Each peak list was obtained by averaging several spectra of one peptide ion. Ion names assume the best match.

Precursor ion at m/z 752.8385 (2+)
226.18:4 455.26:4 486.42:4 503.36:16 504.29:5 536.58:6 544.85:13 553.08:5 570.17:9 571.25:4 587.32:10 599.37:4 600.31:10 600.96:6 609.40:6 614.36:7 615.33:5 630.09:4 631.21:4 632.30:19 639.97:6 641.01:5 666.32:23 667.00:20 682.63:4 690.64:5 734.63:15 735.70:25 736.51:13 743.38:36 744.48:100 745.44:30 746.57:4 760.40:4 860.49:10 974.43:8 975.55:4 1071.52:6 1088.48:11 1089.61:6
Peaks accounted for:
mz,ion
743.38,precursor-H2O^2
745.44,y6
666.32,y11^2
632.30,y5
503.36,y4
544.85,y9^2
1088.48,y9
600.31,y10-H2O^2
860.49,y7
614.36,y5-H2O
609.40,y10^2
1089.61,y9 M+1
1071.52,y9-NH3
504.29,y4 M+1
746.57,y6 M+1
760.40,b6
Putative IDs:
  (+42.01)-MNENNDIENNKK (confidence 99%)
Modified residues: acetylation on the N-terminus
Molecular formula: C59H97N19O25S
Calculated monoisotopic mass: 1503.6624 Da
Intensity explained: 43%
Order not shown by the fragments: N9-K12

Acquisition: The material is from Plasmodium falciparum. The experiment used CID for fragmentation. Fragment m/z values are accurate only to about 0.5.